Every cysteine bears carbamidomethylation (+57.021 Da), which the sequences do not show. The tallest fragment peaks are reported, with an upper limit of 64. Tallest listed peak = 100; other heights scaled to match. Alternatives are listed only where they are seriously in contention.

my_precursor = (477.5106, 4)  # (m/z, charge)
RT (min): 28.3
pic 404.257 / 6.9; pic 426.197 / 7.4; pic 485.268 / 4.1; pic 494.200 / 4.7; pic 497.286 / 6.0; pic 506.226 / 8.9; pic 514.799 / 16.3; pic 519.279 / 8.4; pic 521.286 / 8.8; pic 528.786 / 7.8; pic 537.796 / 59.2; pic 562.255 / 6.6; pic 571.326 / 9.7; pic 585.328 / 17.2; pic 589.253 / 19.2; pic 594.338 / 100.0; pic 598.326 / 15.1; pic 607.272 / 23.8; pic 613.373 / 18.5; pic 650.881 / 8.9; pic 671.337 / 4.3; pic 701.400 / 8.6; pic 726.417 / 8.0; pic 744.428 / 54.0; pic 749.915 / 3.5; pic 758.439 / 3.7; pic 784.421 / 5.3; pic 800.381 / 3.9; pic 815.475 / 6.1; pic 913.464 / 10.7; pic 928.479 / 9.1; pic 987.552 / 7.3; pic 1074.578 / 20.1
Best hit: YDLNTIISS(fo)KPKDEKK
How sure: uncertain
Lower-ranked matches: YDLNTIISSK(fo)PKDEKK (outside chance); YDLNTIIS(fo)SKPKDEKK (outside chance)
The doubt is over which residue is modified.
Labelled peaks under the best match: 594.34 y10(2+), 537.80 y9(2+), 744.43 y6, 607.27 b5, 1074.58 y9, 585.33 y10-H2O(2+), 598.33 internal-PKDEK, 650.88 y11(2+), 506.23 b4, 701.40 y12(2+), 519.28 y4, 726.42 y6-H2O, 528.79 y9-H2O(2+), 987.55 y8, 404.26 y3, 749.92 y13-NH3(2+)

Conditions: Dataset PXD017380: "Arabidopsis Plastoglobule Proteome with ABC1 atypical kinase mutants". The biological material was derived from Arabidopsis thaliana. The proteins underwent trypsin digestion. Which instrument? Q Exactive.